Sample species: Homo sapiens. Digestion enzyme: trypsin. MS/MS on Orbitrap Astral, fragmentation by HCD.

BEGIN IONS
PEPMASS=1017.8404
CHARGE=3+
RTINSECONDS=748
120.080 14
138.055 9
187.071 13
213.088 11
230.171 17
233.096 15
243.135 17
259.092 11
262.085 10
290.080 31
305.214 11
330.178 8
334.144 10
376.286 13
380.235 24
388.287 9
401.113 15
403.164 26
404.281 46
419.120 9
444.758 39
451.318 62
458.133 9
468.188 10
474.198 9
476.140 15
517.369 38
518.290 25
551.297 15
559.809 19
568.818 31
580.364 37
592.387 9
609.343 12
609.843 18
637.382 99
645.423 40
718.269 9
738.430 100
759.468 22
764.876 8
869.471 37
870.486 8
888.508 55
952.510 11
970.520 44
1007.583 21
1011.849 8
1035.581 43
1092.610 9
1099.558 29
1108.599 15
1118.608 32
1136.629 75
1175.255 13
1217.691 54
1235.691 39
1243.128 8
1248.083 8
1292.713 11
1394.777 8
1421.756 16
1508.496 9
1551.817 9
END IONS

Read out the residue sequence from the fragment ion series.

For precursor m/z 1017.8404 and charge 3+: neutral mass 3050.499 Da.

From a start of water plus a proton (19.018), the y ions read from the C-terminal end:
y1 451.318: +432.300 = K(+304.21)
y2 580.364: +129.046 = E
y3 637.382: +57.018 = G
y4 738.430: +101.048 = T
y5 869.471: +131.041 = M
y6 970.520: +101.049 = T
y7 1099.558: +129.038 = E
Last y ion to MH+: 1951.95 = a gap of unknown composition

b ladder from the N-terminus, baseline proton = 1.007:
b1 404.281: +403.274 = V with the terminal +304.21
b2 517.369: +113.088 = L/I
b3 645.423: +128.054 = Q
b4 759.468: +114.045 = N
b5 888.508: +129.040 = E
b6 1035.581: +147.073 = F
b7 1136.629: +101.048 = T
b8 1235.691: +99.062 = V
b9 1292.713: +57.022 = G
b10 1421.756: +129.043 = E

Given the precursor mass, the b ion at 1421.756 and the y ion at 1099.558 break bonds that are 531.20 apart: a gap of unknown composition

What the steps support is (+304.21)-VLQNEFTVGE[gap 531.20]ETMTGEK(+304.21); they leave the rest open. Leu and Ile weigh the same, so both are written L.

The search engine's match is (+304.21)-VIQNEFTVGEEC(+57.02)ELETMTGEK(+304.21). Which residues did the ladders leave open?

The gap of 531.20 is EC(+57.02)EL, calculated 531.200.
The peptide's calculated mass is 3050.507 Da.

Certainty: confident, 99%
Peak annotations: 451.32 [y1+] | 580.36 [y2+] | 637.38 [y3+] | 738.43 [y4+] | 869.47 [y5+] | 970.52 [y6+] | 1099.56 [y7+] | 404.28 [b1+] | 517.37 [b2+] | 645.42 [b3+] | 759.47 [b4+] | 888.51 [b5+] | 1035.58 [b6+] | 1136.63 [b7+] | 1235.69 [b8+] | 1292.71 [b9+] | 1421.76 [b10+] | 952.51 [y6-H2O+] | 1118.61 [b7-H2O+] | 1217.69 [b8-H2O+] | 376.29 [a1+] | 1007.58 [a6+] | 187.07 [GE internal] | 233.10 [TM internal] | 243.14 [EL internal] | 259.09 [EE internal] | 262.09 [EC(+57.02)-CO internal] | 290.08 [EC(+57.02) internal] | 334.14 [TMT internal] | 401.11 [EEC(+57.02)-H2O internal] | 403.16 [C(+57.02)EL internal] | 419.12 [EEC(+57.02) internal] | 476.14 [GEEC(+57.02) internal] | 120.08 [imm(F)] | 305.21 [tag ion]